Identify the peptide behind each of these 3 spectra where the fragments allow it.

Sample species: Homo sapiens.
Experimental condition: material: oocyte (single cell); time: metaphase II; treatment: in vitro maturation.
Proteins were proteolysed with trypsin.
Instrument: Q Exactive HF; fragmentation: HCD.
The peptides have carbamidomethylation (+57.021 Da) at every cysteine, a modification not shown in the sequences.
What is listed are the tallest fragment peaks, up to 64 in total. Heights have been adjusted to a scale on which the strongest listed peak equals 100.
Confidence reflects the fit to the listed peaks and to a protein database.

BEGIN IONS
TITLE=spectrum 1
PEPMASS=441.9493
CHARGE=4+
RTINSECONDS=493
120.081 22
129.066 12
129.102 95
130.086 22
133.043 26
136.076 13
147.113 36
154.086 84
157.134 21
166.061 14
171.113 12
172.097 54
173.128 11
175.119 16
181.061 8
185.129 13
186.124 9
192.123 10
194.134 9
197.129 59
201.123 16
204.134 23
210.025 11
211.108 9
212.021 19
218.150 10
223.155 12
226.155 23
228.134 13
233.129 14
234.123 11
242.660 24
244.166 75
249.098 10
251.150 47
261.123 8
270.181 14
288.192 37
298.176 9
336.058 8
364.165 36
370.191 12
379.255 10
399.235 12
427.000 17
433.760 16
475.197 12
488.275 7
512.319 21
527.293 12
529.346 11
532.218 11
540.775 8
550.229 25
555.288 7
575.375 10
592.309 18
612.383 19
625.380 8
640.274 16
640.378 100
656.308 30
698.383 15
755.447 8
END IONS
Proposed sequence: IHTGEKPYECGECGK
Posterior probability: 0.80
Other candidates: something unlisted, probability 0.20
What each peak is: 129.102 is y(1)-H2O | 251.150 is b(2) | 147.113 is y(1) | 364.165 is y(3) | 133.043 is immonium C(cam) | 550.229 is y(5) | 204.134 is y(2) | 130.086 is y(1)-NH3 | 136.076 is immonium Y | 475.197 is y(4)-H2O | 223.155 is a(2) | 532.218 is y(5)-H2O | 186.124 is y(2)-H2O

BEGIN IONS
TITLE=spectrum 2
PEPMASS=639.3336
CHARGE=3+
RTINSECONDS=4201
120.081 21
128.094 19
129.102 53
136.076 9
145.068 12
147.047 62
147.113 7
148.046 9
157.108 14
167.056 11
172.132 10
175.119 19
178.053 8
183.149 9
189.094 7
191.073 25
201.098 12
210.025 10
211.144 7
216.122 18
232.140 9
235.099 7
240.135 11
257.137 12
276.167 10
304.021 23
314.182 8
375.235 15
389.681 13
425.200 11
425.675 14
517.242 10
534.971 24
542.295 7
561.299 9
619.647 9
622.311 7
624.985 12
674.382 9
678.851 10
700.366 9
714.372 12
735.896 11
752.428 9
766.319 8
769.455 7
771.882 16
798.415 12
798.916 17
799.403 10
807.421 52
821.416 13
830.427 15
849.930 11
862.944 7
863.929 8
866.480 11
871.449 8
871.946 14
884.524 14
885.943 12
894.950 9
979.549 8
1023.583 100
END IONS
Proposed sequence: unassigned

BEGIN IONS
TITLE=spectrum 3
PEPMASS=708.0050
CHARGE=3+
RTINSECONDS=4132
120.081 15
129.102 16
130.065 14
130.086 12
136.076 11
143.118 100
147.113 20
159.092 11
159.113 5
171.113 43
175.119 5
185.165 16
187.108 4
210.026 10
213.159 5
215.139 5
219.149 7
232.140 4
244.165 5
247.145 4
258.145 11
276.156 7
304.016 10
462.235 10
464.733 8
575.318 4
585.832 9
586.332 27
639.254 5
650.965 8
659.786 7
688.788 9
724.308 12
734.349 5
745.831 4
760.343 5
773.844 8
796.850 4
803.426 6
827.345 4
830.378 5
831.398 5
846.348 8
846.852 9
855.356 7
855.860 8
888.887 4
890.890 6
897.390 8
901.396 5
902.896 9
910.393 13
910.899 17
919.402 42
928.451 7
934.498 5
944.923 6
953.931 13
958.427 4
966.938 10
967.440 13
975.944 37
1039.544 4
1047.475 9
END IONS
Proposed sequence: FVVDLSDQ[+0.9840]VAPTDIEEGMR
Posterior probability: 0.40
Other candidates: something unlisted, probability 0.60
What each peak is: 120.081 is immonium F | 1047.475 is y(9) | 219.149 is a(2) | 831.398 is y(15)++ | 734.349 is y(6) | 175.119 is y(1) | 247.145 is b(2)